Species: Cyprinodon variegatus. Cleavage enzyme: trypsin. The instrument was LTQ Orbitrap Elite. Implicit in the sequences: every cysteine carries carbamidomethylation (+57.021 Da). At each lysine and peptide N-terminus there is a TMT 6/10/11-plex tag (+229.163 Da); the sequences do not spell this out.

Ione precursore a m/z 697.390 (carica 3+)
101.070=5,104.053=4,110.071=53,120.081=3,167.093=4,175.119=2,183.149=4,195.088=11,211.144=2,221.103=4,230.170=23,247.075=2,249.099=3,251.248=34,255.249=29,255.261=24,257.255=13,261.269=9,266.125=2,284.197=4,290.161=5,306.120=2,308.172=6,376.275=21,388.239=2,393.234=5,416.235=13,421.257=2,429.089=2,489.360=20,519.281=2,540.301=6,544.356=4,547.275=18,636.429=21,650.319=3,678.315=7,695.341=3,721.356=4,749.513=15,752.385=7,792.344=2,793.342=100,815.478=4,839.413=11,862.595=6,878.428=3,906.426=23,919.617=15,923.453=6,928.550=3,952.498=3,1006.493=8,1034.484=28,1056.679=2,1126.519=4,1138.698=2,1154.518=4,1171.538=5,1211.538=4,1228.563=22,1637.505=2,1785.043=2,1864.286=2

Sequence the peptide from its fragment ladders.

The neutral mass of the precursor (m/z 697.390, 3+) is 2089.148 Da.

y series | from C-terminus | start H2O + H+ (19.018):
y1 376.275: +357.257 = K(+229.16)
y2 489.360: +113.085 = L/I
y3 636.429: +147.069 = F
y4 749.513: +113.084 = L/I
y5 862.595: +113.082 = L/I
y6 919.617: +57.022 = G
y7 1056.679: +137.062 = H
From: last y ion; to: whole peptide (MH+); difference: 1033.48 = an unassigned stretch

We read the b series from the N-terminus, starting from a proton (1.007):
b(n) 416.235: +415.228 = tentatively W, or A + D, or E + G, after taking off the terminal +229.16, order unknown
b(n) 547.275: +131.040 = M
b(n) 678.315: +131.040 = M
b(n) 793.342: +115.027 = D
b(n) 906.426: +113.084 = L/I
b(n) 1034.484: +128.058 = Q
b(n) 1171.538: +137.054 = H
b(n) 1228.563: +57.025 = G

Partial sequence: <gap 415.228>MMDLQHGLLFLK. I and L are not distinguished.

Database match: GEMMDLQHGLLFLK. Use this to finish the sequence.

- (tmt)-GE: calculated 415.227, observed 415.228
Peptide mass: 2089.147 Da (calculated).

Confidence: near certain, 99%
Fragment matches:
793.342 b5
110.071 immonium H
1034.484 b7
230.170 intact tag
906.426 b6
1228.563 b9
636.429 y3
376.275 y1
489.360 y2
547.275 b3
749.513 y4
919.617 y6
416.235 b2
195.088 HG internal
1006.493 a7
678.315 b4
862.595 y5
308.172 HGL internal
101.070 immonium Q
1171.538 b8
1154.518 b8-NH3
1211.538 b9-NH3
284.197 GLL internal
167.093 HG-CO internal
104.053 immonium M
120.081 immonium F
878.428 a6
650.319 a4
1056.679 y7
266.125 QH internal
247.075 MD internal
388.239 a2
421.257 HGLL internal
519.281 a3